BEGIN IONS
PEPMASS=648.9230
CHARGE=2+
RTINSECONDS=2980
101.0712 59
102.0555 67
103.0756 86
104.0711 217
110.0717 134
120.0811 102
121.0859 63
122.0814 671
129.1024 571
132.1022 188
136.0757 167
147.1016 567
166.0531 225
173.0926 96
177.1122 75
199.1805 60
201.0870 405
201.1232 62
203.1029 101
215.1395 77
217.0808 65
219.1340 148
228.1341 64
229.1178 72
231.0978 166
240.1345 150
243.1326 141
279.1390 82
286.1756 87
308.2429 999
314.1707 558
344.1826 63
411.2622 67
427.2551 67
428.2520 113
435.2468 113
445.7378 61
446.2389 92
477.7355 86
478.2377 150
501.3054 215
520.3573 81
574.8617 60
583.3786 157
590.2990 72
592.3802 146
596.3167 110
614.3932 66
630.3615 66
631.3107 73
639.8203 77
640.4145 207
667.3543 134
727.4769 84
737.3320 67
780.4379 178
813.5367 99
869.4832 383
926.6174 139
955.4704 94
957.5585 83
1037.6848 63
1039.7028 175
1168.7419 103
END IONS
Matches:
#1 KEILLRKGVQL (prob. 98%)
Formula: C59H109N17O15
Monoisotopic mass: 1295.8289 Da
Share of listed intensity explained: 16%
Bond coverage: 6 of 10
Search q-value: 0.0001
Peak identities: 101.0712 imm Q | 102.0555 imm E | 132.1022 y1 | 240.1345 b2-H2O | 243.1326 y2-NH3 | 520.3573 y9++ | 574.8617 b10-NH3++ | 583.3786 b10++ | 640.4145 precursor-NH3++ | 813.5367 y7 | 926.6174 y8 | 1037.6848 b9 | 1039.7028 y9 | 1168.7419 y10

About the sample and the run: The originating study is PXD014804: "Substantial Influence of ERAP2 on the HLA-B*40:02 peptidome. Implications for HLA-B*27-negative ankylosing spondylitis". This sample is of Homo sapiens origin. Recorded for this sample: strain: HMy2.C1R transfected with HLA-B*40:02; material: B lymphoblastoid cells; extract: HLA class I-bound peptides (W6/32 immunoaffinity, acid elution). Prep note: protease digestion skipped. Precursors were fragmented using HCD; instrument: Q Exactive.